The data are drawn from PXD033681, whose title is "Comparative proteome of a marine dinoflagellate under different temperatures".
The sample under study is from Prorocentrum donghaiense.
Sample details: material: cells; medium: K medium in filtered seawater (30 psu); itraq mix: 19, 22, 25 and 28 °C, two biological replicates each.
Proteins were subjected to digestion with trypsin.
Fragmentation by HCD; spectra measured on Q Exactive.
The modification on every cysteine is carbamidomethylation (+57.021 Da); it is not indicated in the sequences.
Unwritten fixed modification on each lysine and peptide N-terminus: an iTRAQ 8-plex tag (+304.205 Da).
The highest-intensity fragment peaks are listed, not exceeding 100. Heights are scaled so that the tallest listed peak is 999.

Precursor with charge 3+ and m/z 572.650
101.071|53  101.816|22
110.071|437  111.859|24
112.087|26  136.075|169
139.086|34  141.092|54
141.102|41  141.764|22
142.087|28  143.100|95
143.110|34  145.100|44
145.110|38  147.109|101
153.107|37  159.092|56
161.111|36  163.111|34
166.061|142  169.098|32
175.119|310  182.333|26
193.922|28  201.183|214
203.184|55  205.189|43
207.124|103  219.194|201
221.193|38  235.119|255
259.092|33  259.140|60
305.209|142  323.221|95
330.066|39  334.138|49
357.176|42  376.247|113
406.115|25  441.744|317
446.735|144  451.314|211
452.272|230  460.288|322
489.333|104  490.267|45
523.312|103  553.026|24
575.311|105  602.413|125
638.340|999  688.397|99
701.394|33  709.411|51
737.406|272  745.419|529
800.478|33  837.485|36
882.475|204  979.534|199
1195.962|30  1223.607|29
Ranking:
1. FADVPHGLDAITR	high, 99%
Elemental formula: C70[13C]7H122N21[15N]O22
Theoretical neutral mass: 1714.9309 Da
Bond coverage: 10 of 12
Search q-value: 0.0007
Precursor neutral mass: 1714.928 Da
Peak assignments:
175.119  y1
460.288  y4
575.311  y5
688.397  y6
745.419  y7
882.475  y8
441.744  y8^2+
979.534  y9
490.267  y9^2+
452.272  b1
523.312  b2
638.340  b3
737.406  b4
259.140  y2-NH3
709.411  a4
207.124  internal PH-CO
235.119  internal PH
357.176  internal GLDA
110.071  imm H
112.087  imm R-NH3
305.209  cleaved tag